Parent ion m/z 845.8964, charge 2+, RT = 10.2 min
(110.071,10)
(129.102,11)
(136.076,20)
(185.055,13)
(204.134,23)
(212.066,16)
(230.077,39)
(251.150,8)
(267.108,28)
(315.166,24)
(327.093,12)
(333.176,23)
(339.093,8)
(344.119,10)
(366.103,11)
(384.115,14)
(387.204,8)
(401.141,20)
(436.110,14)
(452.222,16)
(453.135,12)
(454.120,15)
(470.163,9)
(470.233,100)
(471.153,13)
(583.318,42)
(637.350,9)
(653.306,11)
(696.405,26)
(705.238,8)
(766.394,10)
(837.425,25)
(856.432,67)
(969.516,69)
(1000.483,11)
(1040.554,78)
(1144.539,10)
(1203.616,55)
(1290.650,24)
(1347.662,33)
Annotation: 204.13 y2+, 333.18 y3+, 470.23 y4+, 583.32 y5+, 696.41 y6+, 856.43 y7+, 969.52 y8+, 1040.55 y9+, 1203.62 y10+, 1290.65 y11+, 1347.66 y12+, 230.08 b2+, 344.12 b3+, 401.14 b4+, 129.10 y1-H2O+, 315.17 y3-H2O+, 452.22 y4-H2O+, 212.07 b2-H2O+, 327.09 b3-NH3+, 384.12 b4-NH3+, 470.16 b5-H2O+, 251.15 internal-LH, 267.11 internal-HE, 387.20 internal-LC[Carbamidomethyl]L, 110.07 imm. H, 136.08 imm. Y
Shortlist:
#1 DNNGSYALC[Carbamidomethyl]LLHEGK - 99%
PTMs: carbamidomethylation on C9; Elemental formula: C71H111N21O25S; Calculated mass: 1689.7781 Da; Share of listed intensity explained: 82%; Cleavages seen: 12 of 14; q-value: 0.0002

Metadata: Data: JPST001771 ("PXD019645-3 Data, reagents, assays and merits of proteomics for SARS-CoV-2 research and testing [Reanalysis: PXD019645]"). Recorded for this sample: material: cells. enzyme=trypsin. Spectrometer: Orbitrap Fusion Lumos.